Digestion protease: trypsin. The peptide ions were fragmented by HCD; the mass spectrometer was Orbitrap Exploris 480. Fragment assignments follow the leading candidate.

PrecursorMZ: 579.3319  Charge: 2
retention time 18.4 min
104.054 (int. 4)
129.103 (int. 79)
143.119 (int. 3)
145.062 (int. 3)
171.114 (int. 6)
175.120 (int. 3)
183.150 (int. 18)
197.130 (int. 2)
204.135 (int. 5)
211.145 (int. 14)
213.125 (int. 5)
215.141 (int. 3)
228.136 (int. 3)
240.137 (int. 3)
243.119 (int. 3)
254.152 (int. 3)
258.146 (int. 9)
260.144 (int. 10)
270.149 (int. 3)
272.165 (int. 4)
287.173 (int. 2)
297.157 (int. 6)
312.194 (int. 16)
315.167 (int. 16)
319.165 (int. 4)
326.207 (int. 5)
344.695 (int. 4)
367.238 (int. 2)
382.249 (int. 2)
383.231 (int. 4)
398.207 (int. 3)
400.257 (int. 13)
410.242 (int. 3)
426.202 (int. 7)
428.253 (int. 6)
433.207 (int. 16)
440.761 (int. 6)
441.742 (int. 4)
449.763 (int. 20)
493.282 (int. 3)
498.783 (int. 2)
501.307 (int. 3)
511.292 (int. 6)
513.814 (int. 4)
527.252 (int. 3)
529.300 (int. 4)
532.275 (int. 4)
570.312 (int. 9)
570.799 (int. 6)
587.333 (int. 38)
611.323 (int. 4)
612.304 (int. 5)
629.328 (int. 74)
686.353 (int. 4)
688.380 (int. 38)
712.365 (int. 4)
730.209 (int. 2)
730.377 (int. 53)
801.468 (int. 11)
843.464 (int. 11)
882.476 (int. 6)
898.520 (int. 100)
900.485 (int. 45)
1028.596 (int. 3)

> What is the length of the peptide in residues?
Residues: 10.

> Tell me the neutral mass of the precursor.
Taking the proton mass 1.00728 off the m/z and then multiplying by 2 gives 1156.649 Da.

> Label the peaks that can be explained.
{"y1 +R": 175.120, "y5": 587.333, "y6 +T": 688.380, "y6++": 344.695, "y7 +I": 801.468, "y8 +P": 898.520, "y8++": 449.763, "y9++ +K": 513.814, "b2 +MK": 260.144, "y5-NH3": 570.312, "y8-H2O++": 440.761, "b2-NH3": 243.119, "int TPA": 270.149, "int PIT": 312.194, "int ITPA": 383.231, "M immonium": 104.054}

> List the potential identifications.
MKPITPAPFR (0.99)
Probably mixed in: SGLGLTPVNDGK/2 at m/z 579.31, with b2 145.062, y2 204.135, b3 258.146, b4 315.167, y3 319.165, b5 428.253, y4 433.207, b6 529.300, y5 532.275, y6 629.328, y7 730.377, y8 843.464, y9 900.485